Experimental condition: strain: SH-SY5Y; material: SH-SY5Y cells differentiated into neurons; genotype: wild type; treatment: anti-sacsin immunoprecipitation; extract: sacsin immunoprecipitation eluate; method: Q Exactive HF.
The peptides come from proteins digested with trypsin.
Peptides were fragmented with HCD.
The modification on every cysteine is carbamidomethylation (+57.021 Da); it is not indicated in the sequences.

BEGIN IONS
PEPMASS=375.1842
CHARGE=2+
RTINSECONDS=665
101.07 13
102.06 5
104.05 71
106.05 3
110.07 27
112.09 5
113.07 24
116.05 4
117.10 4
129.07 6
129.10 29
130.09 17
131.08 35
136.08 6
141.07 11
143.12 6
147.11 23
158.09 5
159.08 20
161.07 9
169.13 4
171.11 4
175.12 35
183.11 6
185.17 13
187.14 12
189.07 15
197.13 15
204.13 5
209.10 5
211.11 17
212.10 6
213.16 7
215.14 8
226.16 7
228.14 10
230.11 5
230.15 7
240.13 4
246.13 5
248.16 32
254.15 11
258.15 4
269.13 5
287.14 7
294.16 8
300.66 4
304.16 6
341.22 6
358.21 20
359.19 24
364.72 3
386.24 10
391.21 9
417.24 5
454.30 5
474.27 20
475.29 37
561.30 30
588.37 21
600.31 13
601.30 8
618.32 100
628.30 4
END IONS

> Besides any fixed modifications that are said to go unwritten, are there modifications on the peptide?
The answer is no.

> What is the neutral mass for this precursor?
Evaluating 2 × (m/z − 1.00728) gives 748.354 Da.

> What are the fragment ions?
175.12: y1; 304.16: y2; 417.24: y3; 474.27: y4; 561.30: y5; 618.32: y6; 189.07: b2; 158.09: y1-NH3; 287.14: y2-NH3; 600.31: y6-H2O; 601.30: y6-NH3; 300.66: y6-H2O++; 161.07: a2; 240.13: int. SGI-H2O; 258.15: int. SGI; 102.06: imm(E); 104.05: imm(M); 112.09: imm(R-NH3)

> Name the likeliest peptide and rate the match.
MGSGIER - secure

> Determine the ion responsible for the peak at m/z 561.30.
m/z 561.30 is identified as y5, representing the last 5 residues (SGIER), charge 1+.

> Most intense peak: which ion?
m/z 618.32 is y6: the last 6 residues (GSGIER), charge 1+.